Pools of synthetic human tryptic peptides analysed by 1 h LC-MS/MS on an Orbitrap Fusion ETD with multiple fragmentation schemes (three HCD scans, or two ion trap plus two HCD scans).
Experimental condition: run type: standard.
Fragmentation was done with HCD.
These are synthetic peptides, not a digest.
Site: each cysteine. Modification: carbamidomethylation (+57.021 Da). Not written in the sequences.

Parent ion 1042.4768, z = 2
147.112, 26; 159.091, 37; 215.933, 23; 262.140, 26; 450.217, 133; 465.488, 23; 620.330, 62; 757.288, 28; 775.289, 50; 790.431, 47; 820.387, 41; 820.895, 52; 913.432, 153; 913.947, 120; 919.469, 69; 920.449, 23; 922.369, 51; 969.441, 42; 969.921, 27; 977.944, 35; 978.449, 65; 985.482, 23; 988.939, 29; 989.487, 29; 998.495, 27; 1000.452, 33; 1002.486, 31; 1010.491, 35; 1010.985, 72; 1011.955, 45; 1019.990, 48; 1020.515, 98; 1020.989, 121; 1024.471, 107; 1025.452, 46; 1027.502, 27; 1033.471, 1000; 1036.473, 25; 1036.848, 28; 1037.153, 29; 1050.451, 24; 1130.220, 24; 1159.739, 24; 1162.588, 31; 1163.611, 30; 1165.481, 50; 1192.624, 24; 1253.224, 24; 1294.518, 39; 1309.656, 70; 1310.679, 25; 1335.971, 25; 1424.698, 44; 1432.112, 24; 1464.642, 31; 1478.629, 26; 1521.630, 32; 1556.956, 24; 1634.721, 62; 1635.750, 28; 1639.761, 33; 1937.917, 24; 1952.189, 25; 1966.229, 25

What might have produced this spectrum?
{"EEWSQDFKDEGLGISTDK": "99%"}

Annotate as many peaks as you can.
m/z 147.112: y1
m/z 159.091: W immonium
m/z 262.140: y2
m/z 450.217: y4
m/z 620.330: y6
m/z 757.288: b6-H2O
m/z 775.289: b6
m/z 790.431: y8
m/z 820.387: y15^2
m/z 820.895: y15^2 M+1
m/z 913.432: y16^2
m/z 919.469: y9
m/z 922.369: b7
m/z 969.441: b17^2
m/z 977.944: y17^2
m/z 978.449: y17^2 M+1
m/z 1033.471: precursor-H2O^2
m/z 1050.451: b8
m/z 1162.588: y11
m/z 1165.481: b9
m/z 1294.518: b10
m/z 1309.656: y12
m/z 1424.698: y13
m/z 1464.642: b12
m/z 1521.630: b13
m/z 1634.721: b14
m/z 1639.761: y15

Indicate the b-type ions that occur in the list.
b6, b7, b8, b9, b10, b12, b13, b14 and b17.

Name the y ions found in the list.
y1, y2, y4, y6, y8, y9, y11, y12, y13, y15, y16 and y17.

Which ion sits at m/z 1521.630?
Identity of m/z 1521.630: b13 - the first 13 residues (EEWSQDFKDEGLG), charge 1+.